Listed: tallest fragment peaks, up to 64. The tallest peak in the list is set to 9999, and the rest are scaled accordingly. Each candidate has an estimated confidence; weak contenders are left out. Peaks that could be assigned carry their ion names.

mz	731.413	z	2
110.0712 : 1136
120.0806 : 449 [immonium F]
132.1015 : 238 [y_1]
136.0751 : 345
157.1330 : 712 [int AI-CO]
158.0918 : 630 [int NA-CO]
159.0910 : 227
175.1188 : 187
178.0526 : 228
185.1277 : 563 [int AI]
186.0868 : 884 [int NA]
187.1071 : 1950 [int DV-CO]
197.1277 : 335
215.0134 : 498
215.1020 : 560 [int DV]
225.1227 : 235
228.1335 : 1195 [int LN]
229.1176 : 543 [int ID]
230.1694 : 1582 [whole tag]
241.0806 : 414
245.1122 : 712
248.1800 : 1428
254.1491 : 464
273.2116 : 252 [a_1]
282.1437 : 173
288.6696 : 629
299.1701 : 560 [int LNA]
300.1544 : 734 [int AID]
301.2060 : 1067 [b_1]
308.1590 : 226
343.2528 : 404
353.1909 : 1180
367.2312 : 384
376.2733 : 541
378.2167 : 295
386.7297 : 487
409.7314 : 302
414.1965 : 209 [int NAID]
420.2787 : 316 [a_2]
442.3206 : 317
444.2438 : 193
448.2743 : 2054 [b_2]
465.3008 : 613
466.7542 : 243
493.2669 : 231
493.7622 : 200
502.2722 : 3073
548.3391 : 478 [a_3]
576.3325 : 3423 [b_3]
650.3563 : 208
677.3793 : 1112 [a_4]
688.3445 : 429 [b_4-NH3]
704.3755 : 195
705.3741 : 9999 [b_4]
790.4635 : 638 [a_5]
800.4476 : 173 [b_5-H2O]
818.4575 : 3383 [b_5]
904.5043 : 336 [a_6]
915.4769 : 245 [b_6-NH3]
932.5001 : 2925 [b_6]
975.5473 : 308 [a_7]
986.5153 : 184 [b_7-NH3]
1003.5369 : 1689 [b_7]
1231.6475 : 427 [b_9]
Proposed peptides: {"(tmt)-AFQELNAIDVL": "confident, 99%"}
Modifications: a TMT 6/10/11-plex tag on the N-terminus
Theoretical neutral mass: 1460.8078 Da
Share of listed intensity explained: 71%
Bonds covered: 9 of 10
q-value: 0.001
Observed mass: 1460.811 Da
Residues whose order the peaks leave open: I8-D9

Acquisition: Protease used: trypsin.